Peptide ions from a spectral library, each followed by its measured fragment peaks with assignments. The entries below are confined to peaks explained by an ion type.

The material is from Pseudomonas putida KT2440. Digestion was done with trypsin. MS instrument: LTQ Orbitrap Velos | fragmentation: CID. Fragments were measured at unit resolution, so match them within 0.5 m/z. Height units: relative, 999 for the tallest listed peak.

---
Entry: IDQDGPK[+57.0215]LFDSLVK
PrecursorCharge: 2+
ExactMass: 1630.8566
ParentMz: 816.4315
msms:
- [359.23, 101, "y3"]
- [446.35, 571, "y4"]
- [447.35, 108, "y4 iso1"]
- [472.23, 159, "b4"]
- [552.47, 107, "y9(2+)"]
- [561.32, 158, "y5"]
- [562.21, 78, "y5 iso1"]
- [580.99, 754, "y10(2+)"]
- [637.41, 139, "b11(2+)"]
- [693.71, 999, "b12(2+) or y12-H2O(2+)"]
- [702.55, 294, "y12(2+)"]
- [708.43, 434, "y6"]
- [709.41, 125, "y6 iso1"]
- [759.98, 309, "y13(2+)"]
- [821.49, 263, "y7"]
- [822.46, 89, "y7 iso1"]
- [924.54, 185, "b8"]
- [1071.55, 107, "b9"]
- [1103.58, 313, "y9"]
- [1104.55, 246, "y9 iso1"]
- [1160.63, 797, "y10"]
- [1161.60, 393, "y10 iso1"]
- [1186.53, 398, "b10"]
- [1187.54, 205, "b10 iso1"]
- [1275.59, 103, "y11"]
- [1276.57, 81, "y11 iso1"]
- [1368.64, 79, "b12-H2O"]
- [1386.68, 128, "b12"]
- [1387.72, 112, "b12 iso1"]
- [1485.75, 86, "b13"]
- [1486.61, 89, "b13 iso1"]
Assignment confidence: strong